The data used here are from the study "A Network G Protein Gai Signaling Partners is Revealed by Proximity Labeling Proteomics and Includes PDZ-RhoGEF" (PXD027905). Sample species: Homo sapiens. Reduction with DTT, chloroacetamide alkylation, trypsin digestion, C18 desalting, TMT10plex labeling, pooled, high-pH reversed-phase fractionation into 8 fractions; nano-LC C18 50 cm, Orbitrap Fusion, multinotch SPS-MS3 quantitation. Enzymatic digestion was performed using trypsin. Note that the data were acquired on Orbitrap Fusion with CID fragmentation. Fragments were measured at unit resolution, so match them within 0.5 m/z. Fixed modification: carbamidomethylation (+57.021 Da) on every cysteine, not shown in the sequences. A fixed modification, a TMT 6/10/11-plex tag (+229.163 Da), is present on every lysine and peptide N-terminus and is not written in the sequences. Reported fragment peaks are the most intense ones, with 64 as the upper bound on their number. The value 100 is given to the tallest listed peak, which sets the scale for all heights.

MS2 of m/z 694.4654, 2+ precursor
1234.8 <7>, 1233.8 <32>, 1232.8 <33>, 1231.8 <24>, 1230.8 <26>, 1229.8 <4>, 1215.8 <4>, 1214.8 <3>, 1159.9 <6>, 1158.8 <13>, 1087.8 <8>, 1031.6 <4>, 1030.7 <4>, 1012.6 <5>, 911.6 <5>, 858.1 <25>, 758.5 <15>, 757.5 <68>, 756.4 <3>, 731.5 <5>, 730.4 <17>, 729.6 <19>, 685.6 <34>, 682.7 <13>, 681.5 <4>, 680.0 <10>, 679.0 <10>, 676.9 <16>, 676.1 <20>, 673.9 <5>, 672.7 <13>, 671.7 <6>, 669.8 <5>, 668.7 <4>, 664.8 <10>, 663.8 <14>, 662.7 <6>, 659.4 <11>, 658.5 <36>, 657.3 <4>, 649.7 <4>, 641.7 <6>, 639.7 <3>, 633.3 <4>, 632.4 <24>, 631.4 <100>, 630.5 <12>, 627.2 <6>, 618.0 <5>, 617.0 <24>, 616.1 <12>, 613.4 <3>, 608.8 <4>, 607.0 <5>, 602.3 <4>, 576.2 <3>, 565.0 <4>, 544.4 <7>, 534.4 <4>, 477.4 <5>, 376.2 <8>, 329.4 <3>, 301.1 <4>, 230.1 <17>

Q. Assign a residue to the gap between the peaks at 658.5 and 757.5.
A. A difference of 99.0 is observed; it matches valine (V), residue mass 99.1.

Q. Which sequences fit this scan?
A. AKVPASK
Confidence: fairly confident, 90%
Also possible: none close

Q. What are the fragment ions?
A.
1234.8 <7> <?>, 1233.8 <32> <?>, 1232.8 <33> <?>, 1231.8 <24> <?>, 1230.8 <26> <?>, 1229.8 <4> <?>, 1215.8 <4> <?>, 1214.8 <3> <?>, 1159.9 <6> <?>, 1158.8 <13> <?>, 1087.8 <8> <y6>, 1031.6 <4> <?>, 1030.7 <4> <?>, 1012.6 <5> <b6>, 911.6 <5> <?>, 858.1 <25> <?>, 758.5 <15> <b3 M+1>, 757.5 <68> <b3>, 756.4 <3> <?>, 731.5 <5> <?>, 730.4 <17> <?>, 729.6 <19> <a3>, 685.6 <34> <precursor-H2O 2+>, 682.7 <13> <?>, 681.5 <4> <?>, 680.0 <10> <?>, 679.0 <10> <?>, 676.9 <16> <?>, 676.1 <20> <?>, 673.9 <5> <?>, 672.7 <13> <?>, 671.7 <6> <?>, 669.8 <5> <?>, 668.7 <4> <?>, 664.8 <10> <?>, 663.8 <14> <?>, 662.7 <6> <?>, 659.4 <11> <b2 M+1>, 658.5 <36> <b2>, 657.3 <4> <?>, 649.7 <4> <?>, 641.7 <6> <?>, 639.7 <3> <?>, 633.3 <4> <?>, 632.4 <24> <y4 M+1>, 631.4 <100> <y4>, 630.5 <12> <a2>, 627.2 <6> <?>, 618.0 <5> <?>, 617.0 <24> <?>, 616.1 <12> <?>, 613.4 <3> <y4-H2O>, 608.8 <4> <?>, 607.0 <5> <?>, 602.3 <4> <?>, 576.2 <3> <?>, 565.0 <4> <?>, 544.4 <7> <y6 2+>, 534.4 <4> <y3>, 477.4 <5> <?>, 376.2 <8> <y1>, 329.4 <3> <?>, 301.1 <4> <b1>, 230.1 <17> <?>